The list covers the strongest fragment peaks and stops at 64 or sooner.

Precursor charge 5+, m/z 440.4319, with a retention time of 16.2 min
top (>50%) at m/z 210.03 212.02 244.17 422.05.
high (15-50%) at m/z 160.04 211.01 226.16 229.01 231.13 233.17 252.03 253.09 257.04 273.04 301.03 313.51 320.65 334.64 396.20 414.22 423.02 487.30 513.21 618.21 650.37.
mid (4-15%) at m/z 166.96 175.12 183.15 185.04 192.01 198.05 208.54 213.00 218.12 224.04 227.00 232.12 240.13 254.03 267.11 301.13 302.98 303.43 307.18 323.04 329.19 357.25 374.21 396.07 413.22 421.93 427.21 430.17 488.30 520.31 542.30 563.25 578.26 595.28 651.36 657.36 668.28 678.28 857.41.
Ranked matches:
* KVDHDKFLDDAEKHYLPK (90%)
Mods: none; Formula: C100H152N26O30; Theoretical neutral mass: 2197.1168 Da; Matched intensity: 15%; Bonds covered: 5 of 17; Measured neutral mass: 2197.123 Da
Fragment matches:
- 244.17: y2
- 357.25: y3
- 520.31: y4
- 657.36: y5
- 329.19: y5(2+)
- 595.28: b5
- 226.16: y2-H2O
- 232.12: b4-NH3(2+)
- 578.26: b5-NH3
- 427.21: b7-NH3(2+)

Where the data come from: The protease used was trypsin. Measured on Q Exactive HF (HCD).